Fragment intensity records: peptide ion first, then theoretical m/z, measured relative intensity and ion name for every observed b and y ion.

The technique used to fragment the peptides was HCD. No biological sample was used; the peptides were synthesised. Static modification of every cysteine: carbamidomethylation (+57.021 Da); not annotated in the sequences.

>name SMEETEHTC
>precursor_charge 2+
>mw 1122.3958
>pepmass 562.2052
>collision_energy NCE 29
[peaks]
905.331 100 = y7
219.080 39 = b2
776.288 34 = y6
647.245 25 = y5
417.155 20 = y3
348.122 10 = b3
179.048 7 = y1
280.096 7 = y2
546.198 7 = y4
END

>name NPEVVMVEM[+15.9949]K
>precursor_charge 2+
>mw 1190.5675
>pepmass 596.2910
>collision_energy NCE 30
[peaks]
752.368 100 = y6
653.300 91 = y5
539.282 69 = b5
851.437 63 = y7
212.103 59 = b2
341.146 53 = b3
423.191 46 = y3
522.259 43 = y4
294.148 37 = y2
440.214 26 = b4
980.479 26 = y8
147.113 18 = y1
670.323 6 = b6
376.688 2 = y6 2+
769.391 2 = b7
1077.532 2 = y9
END

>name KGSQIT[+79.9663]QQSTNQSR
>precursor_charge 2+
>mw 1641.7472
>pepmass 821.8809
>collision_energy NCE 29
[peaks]
948.449 100 = y8
692.332 67 = y6
820.391 66 = y7
514.298 54 = b5
605.300 24 = y5
1129.463 24 = y9
262.151 18 = y2
175.119 17 = y1
504.252 17 = y4
186.124 12 = b2
390.210 11 = y3
401.214 11 = b4
951.430 11 = b8
823.371 9 = b7
695.312 8 = b6
1514.660 7 = y13
273.156 6 = b3
END

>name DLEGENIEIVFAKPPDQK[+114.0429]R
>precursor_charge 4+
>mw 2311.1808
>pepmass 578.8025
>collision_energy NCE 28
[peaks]
600.828 100 = y9 2+
650.362 72 = y10 2+
854.448 70 = y6
706.904 56 = y11 2+
427.728 34 = y6 2+
771.425 31 = y12 2+
527.294 26 = y8 2+
229.118 22 = b2
900.395 19 = b8
491.775 15 = y7 2+
658.268 14 = b6
358.161 7 = b3
757.395 7 = y5
400.888 6 = y9 3+
544.225 6 = b5
545.315 6 = y3
1013.479 6 = b9
827.967 5 = y13 2+
884.989 4 = y14 2+
433.910 3 = y10 3+
982.543 3 = y7
175.119 2 = y1
633.343 2 = y15 3+
695.364 2 = y17 3+
415.182 1 = b4
END

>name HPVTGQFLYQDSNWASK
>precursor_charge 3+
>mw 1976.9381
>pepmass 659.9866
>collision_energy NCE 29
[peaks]
767.383 100 = b7
620.315 61 = b6
880.468 58 = b8
807.363 54 = y7
1098.485 49 = y9
935.422 44 = y8
692.336 22 = y6
147.113 15 = y1
234.145 15 = y2
384.195 15 = b7 2+
305.182 12 = y3
1043.531 12 = b9
491.261 9 = y4
549.746 9 = y9 2+
440.737 8 = b8 2+
310.661 7 = b6 2+
235.119 6 = b2
468.215 6 = y8 2+
605.304 6 = y5
1211.569 5 = y10
492.257 4 = b5
334.187 3 = b3
916.424 3 = b16 2+
435.235 2 = b4
522.269 2 = b9 2+
END

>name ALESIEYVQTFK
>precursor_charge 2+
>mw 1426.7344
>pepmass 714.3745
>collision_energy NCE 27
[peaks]
914.462 100 = y7
185.128 97 = b2
1114.578 53 = y9
785.419 52 = y6
1243.620 33 = y10
622.356 32 = y5
523.287 31 = y4
314.171 27 = b3
395.229 27 = y3
401.203 26 = b4
1027.546 26 = y8
294.181 11 = y2
147.113 10 = y1
514.287 8 = b5
643.330 4 = b6
806.393 2 = b7
905.461 1 = b8
END

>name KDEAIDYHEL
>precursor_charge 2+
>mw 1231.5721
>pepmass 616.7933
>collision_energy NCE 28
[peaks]
551.246 100 = b9 2+
486.725 69 = b8 2+
561.267 53 = y4
672.320 44 = b6
398.203 35 = y3
1104.484 34 = y9
835.383 32 = b7
676.294 27 = y5
972.442 26 = b8
244.129 25 = b2
557.293 17 = b5
860.415 17 = y7
989.457 15 = y8
132.102 14 = y1
789.378 12 = y6
373.172 9 = b3
444.209 8 = b4
261.145 7 = y2
END

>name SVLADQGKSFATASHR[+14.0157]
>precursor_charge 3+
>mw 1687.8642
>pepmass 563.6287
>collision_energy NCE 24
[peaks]
751.889 100 = y14 2+
695.347 57 = y13 2+
187.108 34 = b2
659.829 26 = y12 2+
585.310 15 = y5
300.192 14 = b3
413.226 10 = y3
484.263 9 = y4
656.347 9 = y6
602.315 8 = y11 2+
293.159 6 = y5 2+
538.286 6 = y10 2+
328.677 4 = y6 2+
371.229 4 = b4
603.312 4 = b12 2+
890.448 4 = y8
886.463 3 = b9
189.135 2 = y1
326.194 2 = y2
486.256 2 = b5
803.416 2 = y7
1033.531 2 = b10
1104.568 2 = b11
207.116 1 = y3 2+
242.635 1 = y4 2+
402.212 1 = y7 2+
443.735 1 = b9 2+
445.728 1 = y8 2+
552.788 1 = b11 2+
614.314 1 = b6
END

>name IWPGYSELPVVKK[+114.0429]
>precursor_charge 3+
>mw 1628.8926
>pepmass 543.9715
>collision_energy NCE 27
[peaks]
665.872 100 = y11 2+
684.440 99 = y5
342.724 63 = y5 2+
300.171 31 = b2
833.383 26 = b7
488.319 20 = y3
389.251 12 = y2
587.388 10 = y4
797.524 6 = y6
1013.599 6 = y8
261.156 5 = y1
758.912 5 = y12 2+
946.467 5 = b8
399.266 4 = y6 2+
617.308 4 = b5
704.340 4 = b6
926.567 4 = y7
1233.684 3 = y10
588.835 1 = y9 2+
END

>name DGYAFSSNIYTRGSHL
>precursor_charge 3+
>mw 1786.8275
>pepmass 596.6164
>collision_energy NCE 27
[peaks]
691.347 100 = y12 2+
726.865 79 = y13 2+
617.812 61 = y11 2+
336.119 45 = b3
574.296 24 = y10 2+
833.426 19 = y7
407.156 15 = b4
132.102 12 = y1
207.111 8 = y4 2+
269.161 8 = y2
530.780 8 = y9 2+
569.315 6 = y5
670.363 6 = y6
946.510 5 = y8
808.397 4 = y14 2+
473.759 3 = y8 2+
1060.553 3 = y9
1234.617 3 = y11
173.056 2 = b2
417.217 2 = y7 2+
1147.585 2 = y10
END

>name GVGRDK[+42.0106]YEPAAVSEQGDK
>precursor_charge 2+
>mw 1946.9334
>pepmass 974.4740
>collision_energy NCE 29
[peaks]
947.458 100 = b8
663.294 74 = y6
1001.490 58 = y10
319.161 50 = y3
1285.654 50 = b12
1186.585 41 = b11
447.220 39 = y4
762.363 26 = y7
593.796 22 = b11 2+
147.113 20 = y1
1501.728 20 = b14
818.416 19 = b7
1115.548 19 = b10
833.400 16 = y8
262.140 15 = y2
576.262 15 = y5
896.429 11 = y16 2+
485.247 10 = b5
370.220 5 = b4
655.352 5 = b6
1372.686 5 = b13
1629.787 5 = b15
1130.532 4 = y11
1293.596 3 = y12
END

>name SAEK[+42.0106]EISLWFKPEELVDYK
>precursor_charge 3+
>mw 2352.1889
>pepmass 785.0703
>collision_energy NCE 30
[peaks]
992.494 100 = y8
948.493 90 = y15 2+
310.176 84 = y2
827.430 67 = y13 2+
159.076 57 = b2
883.972 52 = y14 2+
1033.546 47 = y16 2+
727.372 30 = y11 2+
1098.067 27 = y17 2+
1267.657 25 = y10
1120.589 24 = y9
458.225 23 = b4
425.203 18 = y3
524.271 18 = y4
587.267 18 = b5
288.119 17 = b3
783.914 17 = y12 2+
147.113 16 = y1
496.750 12 = y8 2+
1453.736 12 = y11
560.798 11 = y9 2+
637.356 8 = y5
634.332 7 = y10 2+
766.398 7 = y6
700.351 6 = b6
900.467 4 = b8
1653.852 4 = y13
1086.547 3 = b9
787.383 2 = b7
895.441 2 = y7
1133.586 2 = y18 2+
1458.763 2 = b12
1566.820 2 = y12
1587.805 2 = b13
294.137 1 = b5 2+
1233.615 1 = b10
1766.936 1 = y14
END

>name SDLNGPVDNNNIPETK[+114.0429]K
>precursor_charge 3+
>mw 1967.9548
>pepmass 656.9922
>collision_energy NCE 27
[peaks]
716.394 100 = y5
358.701 20 = y5 2+
490.298 8 = y3
741.881 6 = y12 2+
203.066 5 = b2
316.150 5 = b3
1140.492 5 = b11
770.392 4 = y13 2+
389.251 3 = y2
619.341 3 = y4
829.478 3 = y6
147.113 2 = y1
430.193 2 = b4
487.215 2 = b5
683.336 2 = b7
827.413 2 = y14 2+
1026.449 2 = b10
798.363 1 = b8
943.521 1 = y7
1171.607 1 = y9
1286.634 1 = y10
END

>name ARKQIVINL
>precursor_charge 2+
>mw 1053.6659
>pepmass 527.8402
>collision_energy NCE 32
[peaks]
696.452 100 = b6
809.536 97 = b7
246.145 60 = y2
597.383 39 = b5
348.729 30 = b6 2+
405.271 28 = b7 2+
462.293 22 = b8 2+
923.578 21 = b8
132.102 18 = y1
484.299 17 = b4
359.229 9 = y3
299.195 7 = b5 2+
356.240 5 = b3
END